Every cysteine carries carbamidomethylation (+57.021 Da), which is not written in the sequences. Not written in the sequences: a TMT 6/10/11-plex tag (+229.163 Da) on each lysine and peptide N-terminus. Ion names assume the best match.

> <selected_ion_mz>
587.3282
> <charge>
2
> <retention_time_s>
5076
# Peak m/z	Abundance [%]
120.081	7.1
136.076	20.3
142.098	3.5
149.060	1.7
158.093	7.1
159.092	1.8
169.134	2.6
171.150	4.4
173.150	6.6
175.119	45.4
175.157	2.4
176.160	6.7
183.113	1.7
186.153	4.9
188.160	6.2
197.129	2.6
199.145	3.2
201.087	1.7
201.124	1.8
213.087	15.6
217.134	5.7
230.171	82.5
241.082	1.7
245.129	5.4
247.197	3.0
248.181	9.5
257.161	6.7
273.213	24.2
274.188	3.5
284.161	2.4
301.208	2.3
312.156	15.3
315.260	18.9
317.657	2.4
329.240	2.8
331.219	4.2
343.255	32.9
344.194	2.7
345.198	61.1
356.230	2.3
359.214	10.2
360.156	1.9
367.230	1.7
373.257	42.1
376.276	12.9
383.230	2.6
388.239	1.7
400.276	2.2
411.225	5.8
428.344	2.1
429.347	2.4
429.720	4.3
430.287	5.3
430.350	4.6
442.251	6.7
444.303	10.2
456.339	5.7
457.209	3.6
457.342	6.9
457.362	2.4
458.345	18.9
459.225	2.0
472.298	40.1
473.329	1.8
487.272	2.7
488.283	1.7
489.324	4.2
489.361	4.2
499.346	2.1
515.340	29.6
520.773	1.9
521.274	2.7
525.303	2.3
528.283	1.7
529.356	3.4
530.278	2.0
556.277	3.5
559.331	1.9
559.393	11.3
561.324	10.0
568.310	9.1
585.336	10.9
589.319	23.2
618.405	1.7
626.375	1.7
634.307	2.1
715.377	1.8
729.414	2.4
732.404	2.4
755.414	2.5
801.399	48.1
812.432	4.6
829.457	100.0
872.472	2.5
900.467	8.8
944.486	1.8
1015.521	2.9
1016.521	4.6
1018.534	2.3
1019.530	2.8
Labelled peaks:
m/z 175.119: y1+
m/z 274.188: y2+
m/z 373.257: y3+
m/z 488.283: y4+
m/z 585.336: y5+
m/z 732.404: y6+
m/z 829.457: y7+
m/z 345.198: b1+
m/z 442.251: b2+
m/z 589.319: b3+
m/z 801.399: b5+
m/z 900.467: b6+
m/z 158.093: y1-NH3+
m/z 257.161: y2-NH3+
m/z 356.230: y3-NH3+
m/z 568.310: y5-NH3+
m/z 715.377: y6-NH3+
m/z 812.432: y7-NH3+
m/z 561.324: a3+
m/z 872.472: a6+
m/z 171.150: int. VV-CO
m/z 199.145: int. VV
m/z 213.087: int. PD
m/z 217.134: int. PF-CO
m/z 245.129: int. PF
m/z 312.156: int. PDV
m/z 360.156: int. FPD
m/z 411.225: int. PDVV
m/z 457.209: int. PFPD
m/z 459.225: int. FPDV
m/z 556.277: int. PFPDV
m/z 120.081: imm. F
m/z 230.171: whole tag
Candidates:
1. DPFPDVVR, probability 99%
PTMs: only the fixed ones | Calculated mass: 1172.6393 Da | Cleavages seen: 7 of 7 | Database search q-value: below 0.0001 | Source protein: Microtubule-associated serine/threonine-protein kinase 1 (Mast1, Q9R1L5) | Residues: 333-340 | Organism: Mus musculus | Neutral mass: 1172.642 Da

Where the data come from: The sample was prepared from Mus musculus. Recorded for this sample: material: spinal cord, Triton X-100 insoluble fraction; extract: 0.5% Triton X-100 insoluble fraction. Digestion of the proteins employed trypsin. Recorded on Orbitrap Fusion Lumos.